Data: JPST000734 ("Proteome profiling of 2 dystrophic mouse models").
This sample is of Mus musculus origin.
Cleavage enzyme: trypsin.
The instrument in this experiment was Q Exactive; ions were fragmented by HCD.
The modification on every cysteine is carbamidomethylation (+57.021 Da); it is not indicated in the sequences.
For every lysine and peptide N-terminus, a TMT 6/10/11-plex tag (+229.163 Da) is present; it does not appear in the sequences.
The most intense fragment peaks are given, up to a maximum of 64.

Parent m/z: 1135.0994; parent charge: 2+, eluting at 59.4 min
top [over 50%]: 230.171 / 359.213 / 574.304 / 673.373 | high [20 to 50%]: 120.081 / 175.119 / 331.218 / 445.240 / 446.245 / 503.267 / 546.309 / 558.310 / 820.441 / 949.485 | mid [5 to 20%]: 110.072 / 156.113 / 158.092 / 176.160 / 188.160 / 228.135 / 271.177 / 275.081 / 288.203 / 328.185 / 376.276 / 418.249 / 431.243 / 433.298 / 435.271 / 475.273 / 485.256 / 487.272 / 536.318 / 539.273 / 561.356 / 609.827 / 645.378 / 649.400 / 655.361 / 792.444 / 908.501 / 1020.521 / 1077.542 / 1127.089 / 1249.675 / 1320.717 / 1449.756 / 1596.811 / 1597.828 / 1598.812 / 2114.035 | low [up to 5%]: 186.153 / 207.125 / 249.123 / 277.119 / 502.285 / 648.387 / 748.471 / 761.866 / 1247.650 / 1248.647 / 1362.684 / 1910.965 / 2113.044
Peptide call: ESGAVFEAGGLNCVLTFIR (firm)
PTMs: only the fixed ones
Theoretical neutral mass: 2268.1775 Da
Precursor error: +3.0 ppm
Cleavages seen: 17 of 18
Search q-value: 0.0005
Protein: E3 ubiquitin-protein ligase HECTD1 (Hectd1, Q69ZR2)
Protein's organism: Mus musculus
Precursor neutral mass: 2268.184 Da
Order taken from the database: G10-L11
Peak annotations: y1 +R = 175.119, y2 +I = 288.203, y3 +F = 435.271, y4 +T = 536.318, y5 +L = 649.400, y6 +V = 748.471, y7 +C = 908.501, y11 = 1249.675, y12 +A = 1320.717, y13 +E = 1449.756, y14 +F = 1596.811, y18 = 1910.965, b1 +E = 359.213, b2 +S = 446.245, b3 +G = 503.267, b4 +A = 574.304, b5 +V = 673.373, b6 +F = 820.441, b7 +E = 949.485, b8 +A = 1020.521, b9 +G = 1077.542, b11 +GL = 1247.650, y1-17 = 158.092, y2-17 = 271.177, b3-18 = 485.256, b5-18 = 655.361, a1 = 331.218, a2 = 418.249, a3 = 475.273, a4 = 546.309, a5 = 645.378, a6 = 792.444, internal-LN = 228.135, internal-TF = 249.123, internal-NC = 275.081, internal-FE = 277.119, imm. F = 120.081, cleaved tag = 230.171, b11 M+1 = 1248.647, y14 M+1 = 1597.828